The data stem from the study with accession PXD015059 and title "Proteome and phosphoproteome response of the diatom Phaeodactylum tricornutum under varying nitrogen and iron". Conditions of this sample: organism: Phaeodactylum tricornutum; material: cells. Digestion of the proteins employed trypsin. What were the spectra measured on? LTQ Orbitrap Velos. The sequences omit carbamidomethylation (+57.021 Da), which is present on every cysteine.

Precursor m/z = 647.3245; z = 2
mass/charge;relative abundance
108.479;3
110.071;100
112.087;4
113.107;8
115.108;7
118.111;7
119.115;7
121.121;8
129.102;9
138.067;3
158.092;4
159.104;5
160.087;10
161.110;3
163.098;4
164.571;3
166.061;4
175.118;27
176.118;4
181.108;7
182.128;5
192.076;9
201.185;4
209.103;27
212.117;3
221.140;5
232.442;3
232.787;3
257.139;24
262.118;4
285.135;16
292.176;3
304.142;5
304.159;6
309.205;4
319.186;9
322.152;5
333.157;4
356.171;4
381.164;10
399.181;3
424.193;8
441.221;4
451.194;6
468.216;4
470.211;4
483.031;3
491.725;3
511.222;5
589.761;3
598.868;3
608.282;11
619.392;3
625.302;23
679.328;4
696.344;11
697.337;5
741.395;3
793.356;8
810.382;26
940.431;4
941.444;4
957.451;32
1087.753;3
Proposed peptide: KAHFNAPSHER, confident, 99%
Calculated monoisotopic mass: 1292.6374 Da; Mass error: -2.3 ppm; Intensity explained: 71%; Bonds covered: 7 of 10; Residues the ladder does not order: K1-H3, P7-S8
Identified fragments: 175.12: y1 | 304.16: y2 | 441.22: y3 | 625.30: y5 | 696.34: y6 | 810.38: y7 | 957.45: y8 | 158.09: y1-NH3 | 424.19: y3-NH3 | 511.22: y4-NH3 | 608.28: y5-NH3 | 793.36: y7-NH3 | 940.43: y8-NH3 | 182.13: b2-H2O | 319.19: b3-H2O | 309.21: a3 | 181.11: int. AH-CO | 209.10: int. AH | 257.14: int. HF-CO | 262.12: int. FN | 285.14: int. HF | 304.14: int. PSH-H2O | 322.15: int. PSH | 333.16: int. FNA | 356.17: int. AHF | 451.19: int. PSHE | 470.21: int. AHFN | 110.07: immonium H | 112.09: immonium R-NH3